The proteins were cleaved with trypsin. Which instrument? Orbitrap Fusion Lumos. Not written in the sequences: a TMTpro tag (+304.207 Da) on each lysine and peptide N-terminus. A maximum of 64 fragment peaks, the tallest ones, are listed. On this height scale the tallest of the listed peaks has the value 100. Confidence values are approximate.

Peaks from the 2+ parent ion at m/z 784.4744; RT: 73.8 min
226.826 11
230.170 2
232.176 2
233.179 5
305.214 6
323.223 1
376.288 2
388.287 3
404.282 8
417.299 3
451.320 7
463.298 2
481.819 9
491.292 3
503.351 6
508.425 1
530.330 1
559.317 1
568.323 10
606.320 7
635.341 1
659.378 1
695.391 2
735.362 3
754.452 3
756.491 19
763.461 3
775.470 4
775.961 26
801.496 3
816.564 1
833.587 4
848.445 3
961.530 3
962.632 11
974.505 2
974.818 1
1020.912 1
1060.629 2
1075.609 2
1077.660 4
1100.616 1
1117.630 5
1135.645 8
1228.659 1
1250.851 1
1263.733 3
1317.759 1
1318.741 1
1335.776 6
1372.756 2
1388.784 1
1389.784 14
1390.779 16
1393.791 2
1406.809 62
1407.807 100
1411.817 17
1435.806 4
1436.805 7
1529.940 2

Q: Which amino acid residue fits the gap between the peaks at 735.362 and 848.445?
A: Difference 113.083, in line with leucine or isoleucine (L/I) (residue mass 113.084).

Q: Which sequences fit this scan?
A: WDELLRK [very high]

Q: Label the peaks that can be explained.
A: 305.214 is intact tag; 417.299 is y4++; 451.320 is y1+; 463.298 is a1+; 481.819 is y5++; 491.292 is b1+; 530.330 is y6-H2O++; 559.317 is b6++; 606.320 is b2+; 735.362 is b3+; 775.470 is parent-H2O++; 775.961 is parent-NH3++; 816.564 is y4-NH3+; 833.587 is y4+; 848.445 is b4+; 961.530 is b5+; 962.632 is y5+; 1060.629 is y6-NH3+; 1077.660 is y6+; 1117.630 is b6+

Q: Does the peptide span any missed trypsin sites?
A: The number of missed sites is 1: after R6.